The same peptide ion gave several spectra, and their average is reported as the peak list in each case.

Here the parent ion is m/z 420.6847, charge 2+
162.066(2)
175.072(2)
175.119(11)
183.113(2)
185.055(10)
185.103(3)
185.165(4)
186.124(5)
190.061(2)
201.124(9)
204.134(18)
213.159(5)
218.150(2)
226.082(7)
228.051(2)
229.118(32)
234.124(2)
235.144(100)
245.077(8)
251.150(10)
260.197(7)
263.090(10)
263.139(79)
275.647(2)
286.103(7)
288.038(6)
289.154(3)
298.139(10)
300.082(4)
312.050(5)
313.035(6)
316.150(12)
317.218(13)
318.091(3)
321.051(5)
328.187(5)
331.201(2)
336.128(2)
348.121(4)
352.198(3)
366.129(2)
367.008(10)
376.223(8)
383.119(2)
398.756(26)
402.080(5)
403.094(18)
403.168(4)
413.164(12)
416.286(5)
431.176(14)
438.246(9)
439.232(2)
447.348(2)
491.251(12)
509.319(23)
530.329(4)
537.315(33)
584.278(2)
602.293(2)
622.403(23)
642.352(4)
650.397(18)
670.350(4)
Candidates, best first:
  YVLDSDE [very strong, 98%]
Modifications: none; Elemental formula: C36H53N7O16; Share of listed intensity explained: 39%; Bonds covered: 4 of 6; From protein: PTS system galactitol-specific EIIA component (gatA, P69828); Stretches of unproven order: Y1-V2, D6-E7
Fragment matches:
162.066(2) <none>
175.072(2) <none>
175.119(11) <none>
183.113(2) <none>
185.055(10) <none>
185.103(3) <none>
185.165(4) <none>
186.124(5) <none>
190.061(2) <none>
201.124(9) <none>
204.134(18) <none>
213.159(5) <none>
218.150(2) <none>
226.082(7) <none>
228.051(2) <none>
229.118(32) <none>
234.124(2) <none>
235.144(100) <a2>
245.077(8) <y2-H2O>
251.150(10) <none>
260.197(7) <none>
263.090(10) <y2>
263.139(79) <b2>
275.647(2) <none>
286.103(7) <none>
288.038(6) <none>
289.154(3) <none>
298.139(10) <internal LDS-H2O>
300.082(4) <internal DSD-H2O>
312.050(5) <none>
313.035(6) <none>
316.150(12) <internal LDS>
317.218(13) <none>
318.091(3) <internal DSD>
321.051(5) <none>
328.187(5) <internal VLD>
331.201(2) <none>
336.128(2) <none>
348.121(4) <none>
352.198(3) <none>
366.129(2) <none>
367.008(10) <none>
376.223(8) <b3>
383.119(2) <none>
398.756(26) <none>
402.080(5) <none>
403.094(18) <none>
403.168(4) <none>
413.164(12) <none>
416.286(5) <none>
431.176(14) <internal LDSD>
438.246(9) <none>
439.232(2) <none>
447.348(2) <none>
491.251(12) <b4>
509.319(23) <none>
530.329(4) <none>
537.315(33) <none>
584.278(2) <none>
602.293(2) <none>
622.403(23) <none>
642.352(4) <none>
650.397(18) <none>
670.350(4) <none>

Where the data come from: The sample derives from Escherichia coli. The experiment used HCD for fragmentation.